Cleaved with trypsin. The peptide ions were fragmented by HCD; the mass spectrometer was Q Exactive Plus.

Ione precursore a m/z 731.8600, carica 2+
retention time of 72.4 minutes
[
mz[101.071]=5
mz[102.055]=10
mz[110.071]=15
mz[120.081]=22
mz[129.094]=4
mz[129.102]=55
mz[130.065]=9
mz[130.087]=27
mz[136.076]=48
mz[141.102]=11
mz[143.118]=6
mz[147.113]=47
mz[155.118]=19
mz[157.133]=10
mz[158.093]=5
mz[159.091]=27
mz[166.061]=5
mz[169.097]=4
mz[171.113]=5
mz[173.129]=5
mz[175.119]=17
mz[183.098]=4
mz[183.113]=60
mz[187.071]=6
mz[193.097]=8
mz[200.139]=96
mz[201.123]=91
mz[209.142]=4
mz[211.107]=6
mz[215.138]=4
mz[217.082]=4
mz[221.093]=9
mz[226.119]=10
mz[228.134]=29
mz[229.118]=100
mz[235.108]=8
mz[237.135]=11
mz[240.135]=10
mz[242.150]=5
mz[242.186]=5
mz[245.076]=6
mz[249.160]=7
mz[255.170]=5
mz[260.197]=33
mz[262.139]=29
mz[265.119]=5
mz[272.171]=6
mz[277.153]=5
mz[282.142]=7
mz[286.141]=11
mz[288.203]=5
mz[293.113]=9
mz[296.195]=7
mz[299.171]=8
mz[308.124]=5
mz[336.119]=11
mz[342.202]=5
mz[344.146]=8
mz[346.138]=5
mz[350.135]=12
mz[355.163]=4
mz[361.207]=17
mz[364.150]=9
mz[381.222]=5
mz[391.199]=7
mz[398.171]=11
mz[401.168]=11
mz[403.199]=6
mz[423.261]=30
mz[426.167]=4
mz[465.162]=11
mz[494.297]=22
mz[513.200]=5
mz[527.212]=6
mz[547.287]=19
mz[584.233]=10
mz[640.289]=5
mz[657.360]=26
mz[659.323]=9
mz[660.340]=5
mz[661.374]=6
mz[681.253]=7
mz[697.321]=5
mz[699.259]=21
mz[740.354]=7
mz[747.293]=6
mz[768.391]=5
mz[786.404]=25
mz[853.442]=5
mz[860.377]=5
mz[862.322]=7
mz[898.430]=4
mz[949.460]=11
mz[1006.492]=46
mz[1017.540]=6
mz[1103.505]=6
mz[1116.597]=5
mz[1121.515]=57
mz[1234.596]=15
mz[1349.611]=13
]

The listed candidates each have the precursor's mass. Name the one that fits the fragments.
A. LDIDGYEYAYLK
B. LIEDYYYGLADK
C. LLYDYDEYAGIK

Answer: A
Ion matches (b and y): 12 for A, 3 for B and 3 for C.

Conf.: 0.99
Marked peaks: y(1)+ 147.113, y(2)+ 260.197, y(3)+ 423.261, y(4)+ 494.297, y(5)+ 657.360, y(6)+ 786.404, y(7)+ 949.460, y(8)+ 1006.492, y(9)+ 1121.515, y(10)+ 1234.596, b(2)+ 229.118, b(3)+ 342.202, y(1)-H2O+ 129.102, y(1)-NH3+ 130.087, y(2)-H2O+ 242.186, y(6)-H2O+ 768.391, y(9)-H2O+ 1103.505, b(2)-H2O+ 211.107, a(2)+ 201.123, internal-GY-CO 193.097, internal-GY 221.093, internal-YA 235.108, internal-YL-CO 249.160, internal-YE-CO 265.119, internal-YL 277.153, internal-IDG 286.141, internal-YE 293.113, internal-DGY 336.119, internal-DID 344.146, internal-EYA-H2O 346.138, internal-GYE 350.135, internal-EYA 364.150, internal-YAY 398.171, internal-DIDG 401.168, internal-DGYE 465.162, internal-GYEY 513.200, internal-YEYA 527.212, imm(E) 102.055, imm(Y) 136.076